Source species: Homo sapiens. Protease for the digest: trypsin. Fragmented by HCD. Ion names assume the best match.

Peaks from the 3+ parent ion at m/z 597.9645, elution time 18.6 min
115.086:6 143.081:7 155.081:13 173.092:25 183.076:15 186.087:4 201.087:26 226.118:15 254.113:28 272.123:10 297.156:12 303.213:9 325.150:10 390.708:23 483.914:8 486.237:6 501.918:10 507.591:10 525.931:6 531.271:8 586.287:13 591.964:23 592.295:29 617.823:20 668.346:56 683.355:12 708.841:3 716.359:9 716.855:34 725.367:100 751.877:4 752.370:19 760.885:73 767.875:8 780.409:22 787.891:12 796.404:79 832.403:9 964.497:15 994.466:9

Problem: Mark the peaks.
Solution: 725.37 y13^2 | 796.40 y15^2 | 760.89 y14^2 | 668.35 y12^2 | 716.86 y13-NH3^2 | 592.30 parent-NH3^3 | 254.11 b3-H2O | 201.09 b2 | 173.09 a2 | 390.71 y7^2 | 591.96 parent-H2O^3 | 780.41 y7 | 617.82 y11^2 | 752.37 y14-NH3^2 | 183.08 b2-H2O | 964.50 y9 | 155.08 internal-PG | 683.36 y6 | 787.89 y15-NH3^2 | 507.59 y14^3 | 272.12 b3 | 325.15 b4-H2O | 716.36 y13-H2O^2 | 994.47 b10-H2O | 303.21 y2 | 531.27 y15^3 | 143.08 internal-AA | 115.09 internal-AA-CO | 486.24 internal-NTNR | 751.88 y14-H2O^2 | 186.09 internal-AN

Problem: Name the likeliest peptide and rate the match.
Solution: EAAANTNRPSPGGHERK
Posterior probability: 99%